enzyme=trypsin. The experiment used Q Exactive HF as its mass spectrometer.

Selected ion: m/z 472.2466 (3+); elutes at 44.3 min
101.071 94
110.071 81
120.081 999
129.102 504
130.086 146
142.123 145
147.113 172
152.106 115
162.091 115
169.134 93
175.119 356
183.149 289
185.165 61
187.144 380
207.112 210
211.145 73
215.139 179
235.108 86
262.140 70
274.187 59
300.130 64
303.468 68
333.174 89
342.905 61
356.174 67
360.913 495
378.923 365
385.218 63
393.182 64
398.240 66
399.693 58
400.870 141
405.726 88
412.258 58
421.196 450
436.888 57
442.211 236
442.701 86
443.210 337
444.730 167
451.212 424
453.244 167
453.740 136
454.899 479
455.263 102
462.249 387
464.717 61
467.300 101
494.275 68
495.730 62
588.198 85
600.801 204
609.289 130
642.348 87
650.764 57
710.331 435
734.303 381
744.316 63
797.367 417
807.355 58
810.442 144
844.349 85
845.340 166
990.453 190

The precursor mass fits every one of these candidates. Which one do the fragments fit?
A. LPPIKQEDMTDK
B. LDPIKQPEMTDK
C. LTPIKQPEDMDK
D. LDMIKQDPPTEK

Select C (LTPIKQPEDMDK). The counts of b and y ions that match are 3 for A, 2 for B, 8 for C and 1 for D.

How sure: firm, 99%
Explained peaks:
* 129.10 = y(1)-18
* 734.30 = y(6)
* 187.14 = a(2)
* 600.80 = y(10)(2+)
* 990.45 = y(8)
* 215.14 = b(2)
* 147.11 = y(1)
* 845.34 = y(7)-17
* 130.09 = y(1)-17
* 400.87 = y(10)(3+)
* 101.07 = imm. Q
* 844.35 = y(7)-18
* 262.14 = y(2)
* 393.18 = y(3)
* 495.73 = y(8)(2+)